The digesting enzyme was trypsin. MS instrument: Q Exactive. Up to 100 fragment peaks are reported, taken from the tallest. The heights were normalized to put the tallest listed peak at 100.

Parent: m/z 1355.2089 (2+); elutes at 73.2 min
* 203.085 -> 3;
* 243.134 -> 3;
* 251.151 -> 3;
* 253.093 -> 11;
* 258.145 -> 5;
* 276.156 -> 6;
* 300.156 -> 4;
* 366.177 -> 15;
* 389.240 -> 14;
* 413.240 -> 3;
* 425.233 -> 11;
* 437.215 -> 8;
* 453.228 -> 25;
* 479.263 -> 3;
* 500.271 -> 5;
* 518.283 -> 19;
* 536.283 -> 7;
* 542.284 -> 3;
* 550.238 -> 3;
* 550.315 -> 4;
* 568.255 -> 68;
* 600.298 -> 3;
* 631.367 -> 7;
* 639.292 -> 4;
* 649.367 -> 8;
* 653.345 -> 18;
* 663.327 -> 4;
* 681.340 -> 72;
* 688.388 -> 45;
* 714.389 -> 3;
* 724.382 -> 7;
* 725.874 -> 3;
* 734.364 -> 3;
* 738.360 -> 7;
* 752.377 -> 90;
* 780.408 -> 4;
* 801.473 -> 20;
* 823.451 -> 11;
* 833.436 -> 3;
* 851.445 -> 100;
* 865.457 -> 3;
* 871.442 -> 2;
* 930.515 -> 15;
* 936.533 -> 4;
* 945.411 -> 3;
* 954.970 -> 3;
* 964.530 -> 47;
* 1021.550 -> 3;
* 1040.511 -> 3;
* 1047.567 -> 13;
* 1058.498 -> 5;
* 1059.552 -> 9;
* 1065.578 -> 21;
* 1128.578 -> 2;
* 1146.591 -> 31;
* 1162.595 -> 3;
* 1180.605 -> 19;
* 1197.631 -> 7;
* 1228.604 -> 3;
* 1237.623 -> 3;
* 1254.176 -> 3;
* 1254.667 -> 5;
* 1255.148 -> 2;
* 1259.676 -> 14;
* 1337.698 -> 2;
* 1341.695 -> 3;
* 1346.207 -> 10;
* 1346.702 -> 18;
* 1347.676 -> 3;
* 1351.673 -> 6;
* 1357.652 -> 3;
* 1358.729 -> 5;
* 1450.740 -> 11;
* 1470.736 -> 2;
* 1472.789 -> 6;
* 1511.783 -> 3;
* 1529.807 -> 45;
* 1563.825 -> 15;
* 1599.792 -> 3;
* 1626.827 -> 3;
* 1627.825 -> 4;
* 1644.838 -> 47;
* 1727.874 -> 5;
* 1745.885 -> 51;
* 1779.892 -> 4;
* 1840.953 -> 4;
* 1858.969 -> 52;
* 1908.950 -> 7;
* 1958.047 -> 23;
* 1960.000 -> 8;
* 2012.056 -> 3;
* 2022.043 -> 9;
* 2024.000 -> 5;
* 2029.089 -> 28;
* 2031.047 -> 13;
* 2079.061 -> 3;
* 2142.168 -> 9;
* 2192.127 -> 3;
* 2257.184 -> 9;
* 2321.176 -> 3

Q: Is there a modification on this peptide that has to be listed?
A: Yes, record deamidation on N11.

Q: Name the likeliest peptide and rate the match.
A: AMLHDIAVLTN[Deamidated]GNVISEEIGLELEK
Certainty: 0.99

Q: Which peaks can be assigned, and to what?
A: 203.085 b2 | 243.134 EI internal | 251.151 LH internal | 253.093 HD internal | 258.145 y2-H2O | 276.156 y2 | 300.156 DIA internal | 366.177 LHD internal | 389.240 y3 | 413.240 EIGL internal | 425.233 a4 | 437.215 HDIA internal | 453.228 b4 | 479.263 LHDI internal | 500.271 y4-H2O | 518.283 y4 | 568.255 b5 | 631.367 y5 | 653.345 a6 | 663.327 b6-H2O | 681.340 b6 | 688.388 y6 | 724.382 a7 | 725.874 b14++ | 734.364 b7-H2O | 752.377 b7 | 801.473 y7 | 823.451 a8 | 833.436 b8-H2O | 851.445 b8 | 930.515 y8 | 936.533 a9 | 954.970 b18++ | 964.530 b9 | 1047.567 b10-H2O | 1059.552 y9 | 1065.578 b10 | 1128.578 y10-H2O | 1146.591 y10 | 1162.595 b11-H2O | 1180.605 b11 | 1197.631 y22++ | 1237.623 b12 | 1254.176 y23++ | 1254.667 y23++ iso1 | 1255.148 y23++ iso2 | 1259.676 y11 | 1346.207 precursor-H2O++ | 1346.702 precursor-NH3++ | 1351.673 b13 | 1450.740 b14 | 1472.789 y13 | 1529.807 y14 | 1563.825 b15 | 1626.827 y15-H2O | 1627.825 y15-H2O iso1 | 1644.838 y15 | 1727.874 y16-H2O | 1745.885 y16 | 1779.892 b17 | 1840.953 y17-H2O | 1858.969 y17 | 1908.950 b18 | 1958.047 y18 | 2012.056 y19-NH3 | 2029.089 y19 | 2079.061 b20 | 2142.168 y20 | 2192.127 b21 | 2257.184 y21 | 2321.176 b22

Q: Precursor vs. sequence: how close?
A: A theoretical m/z of 1355.2044 puts the error at +3.3 ppm.

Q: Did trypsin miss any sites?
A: Missed cleavages: none.

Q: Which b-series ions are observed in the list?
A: b2, b4, b5, b6, b7, b8, b9, b10, b11, b12, b13, b14, b15, b17, b18, b20, b21 and b22.